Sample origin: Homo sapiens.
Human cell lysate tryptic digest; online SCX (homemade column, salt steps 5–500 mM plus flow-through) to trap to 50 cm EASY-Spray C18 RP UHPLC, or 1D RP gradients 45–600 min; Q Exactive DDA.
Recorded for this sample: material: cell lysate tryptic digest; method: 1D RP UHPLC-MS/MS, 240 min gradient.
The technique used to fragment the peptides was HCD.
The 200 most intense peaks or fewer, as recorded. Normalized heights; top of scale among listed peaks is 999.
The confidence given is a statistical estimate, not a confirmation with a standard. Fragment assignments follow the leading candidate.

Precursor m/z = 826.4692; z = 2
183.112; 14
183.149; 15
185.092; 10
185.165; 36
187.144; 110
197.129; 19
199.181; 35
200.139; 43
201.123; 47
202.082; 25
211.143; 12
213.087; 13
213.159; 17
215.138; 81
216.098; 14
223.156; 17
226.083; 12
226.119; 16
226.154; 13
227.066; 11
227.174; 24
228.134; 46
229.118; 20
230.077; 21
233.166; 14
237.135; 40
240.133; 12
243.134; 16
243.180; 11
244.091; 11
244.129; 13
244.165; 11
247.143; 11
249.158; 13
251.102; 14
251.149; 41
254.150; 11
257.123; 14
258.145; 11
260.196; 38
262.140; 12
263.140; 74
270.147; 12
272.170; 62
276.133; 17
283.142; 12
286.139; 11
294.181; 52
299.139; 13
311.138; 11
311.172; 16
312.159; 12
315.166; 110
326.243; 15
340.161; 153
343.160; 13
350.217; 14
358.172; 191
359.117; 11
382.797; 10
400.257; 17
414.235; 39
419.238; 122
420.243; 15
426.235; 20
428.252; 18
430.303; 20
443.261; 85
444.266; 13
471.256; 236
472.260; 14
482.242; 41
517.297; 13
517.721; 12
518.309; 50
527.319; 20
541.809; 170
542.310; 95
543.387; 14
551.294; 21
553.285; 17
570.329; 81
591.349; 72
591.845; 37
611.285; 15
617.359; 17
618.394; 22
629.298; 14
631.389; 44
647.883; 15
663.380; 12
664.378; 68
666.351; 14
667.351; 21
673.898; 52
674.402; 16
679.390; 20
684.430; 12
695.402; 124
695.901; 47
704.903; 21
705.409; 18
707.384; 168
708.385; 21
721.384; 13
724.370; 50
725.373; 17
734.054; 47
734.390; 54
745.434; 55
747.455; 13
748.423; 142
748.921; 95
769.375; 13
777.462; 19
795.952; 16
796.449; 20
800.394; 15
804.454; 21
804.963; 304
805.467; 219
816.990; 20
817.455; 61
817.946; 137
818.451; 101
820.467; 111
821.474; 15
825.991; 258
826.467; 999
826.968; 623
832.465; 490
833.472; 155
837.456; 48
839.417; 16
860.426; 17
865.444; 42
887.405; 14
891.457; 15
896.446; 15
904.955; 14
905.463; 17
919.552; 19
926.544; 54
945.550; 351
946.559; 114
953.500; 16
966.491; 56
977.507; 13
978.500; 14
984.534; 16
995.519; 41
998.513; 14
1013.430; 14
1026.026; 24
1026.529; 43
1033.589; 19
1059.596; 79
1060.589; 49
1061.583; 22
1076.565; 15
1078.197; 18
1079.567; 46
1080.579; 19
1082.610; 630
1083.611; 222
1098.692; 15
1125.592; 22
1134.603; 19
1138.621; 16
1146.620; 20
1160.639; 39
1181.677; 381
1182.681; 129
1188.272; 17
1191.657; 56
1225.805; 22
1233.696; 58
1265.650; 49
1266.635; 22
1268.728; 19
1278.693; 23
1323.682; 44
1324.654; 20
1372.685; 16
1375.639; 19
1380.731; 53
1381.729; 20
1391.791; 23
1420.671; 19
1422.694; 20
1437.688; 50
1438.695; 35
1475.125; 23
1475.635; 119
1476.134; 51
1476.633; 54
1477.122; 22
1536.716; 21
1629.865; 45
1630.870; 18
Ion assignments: [(263.140, "y2 +PF"), (419.238, "y3 +R"), (518.309, "y4 +V"), (631.389, "y5 +L"), (745.434, "y6 +N"), (832.465, "y7 +S"), (945.550, "y8 +I"), (1082.610, "y9 +H"), (541.809, "y9++"), (1181.677, "y10 +V"), (591.349, "y10++"), (647.883, "y11++ +I"), (704.903, "y12++ +N"), (748.423, "y13++ +S"), (244.129, "b2 +(+43.01)-IS"), (358.172, "b3 +N"), (471.256, "b4 +I"), (570.329, "b5 +V"), (707.384, "b6 +H"), (820.467, "b7 +I"), (1233.696, "b11"), (695.402, "b12++ +R"), (1391.791, "y12-NH3"), (226.119, "b2-H2O"), (340.161, "b3-H2O"), (443.261, "a4"), (679.390, "a6"), (817.455, "prec-H2O++"), (817.946, "prec-NH3++"), (826.467, "prec++"), (183.112, "int(IS-H2O)"), (185.165, "int(IV-CO)"), (200.139, "int(NI-CO)"), (201.123, "int(IS)"), (202.082, "int(SN)"), (213.159, "int(IV)"), (223.156, "int(HI-CO)"), (228.134, "int(NI)"), (237.135, "int(VH)"), (251.149, "int(HI)"), (315.166, "int(SNI)"), (350.217, "int(IVH)"), (414.235, "int(SNIV)"), (428.252, "int(ISNL)"), (420.243, "y3 13C"), (444.266, "a4 13C"), (472.260, "b4 13C"), (542.310, "y9++ 13C"), (695.901, "b12++ 13C"), (705.409, "y12++ 13C"), (708.385, "b6 13C"), (748.921, "y13++ 13C"), (818.451, "prec-NH3++ 13C"), (821.474, "b7 13C"), (826.968, "prec++ 13C"), (833.472, "y7 13C"), (946.559, "y8 13C"), (1083.611, "y9 13C"), (1182.681, "y10 13C")]
Rank 1: (+43.01)-ISNIVHISNLVRPF
How sure: very strong
PTMs: carbamylation on the N-terminus
Formula: C75H122N22O20
Calculated monoisotopic mass: 1650.9206 Da
Precursor mass error: +2.0 ppm
Explained intensity: 63%
Protein's organism: Homo sapiens
Order not fixed by the main ion series: P13-F14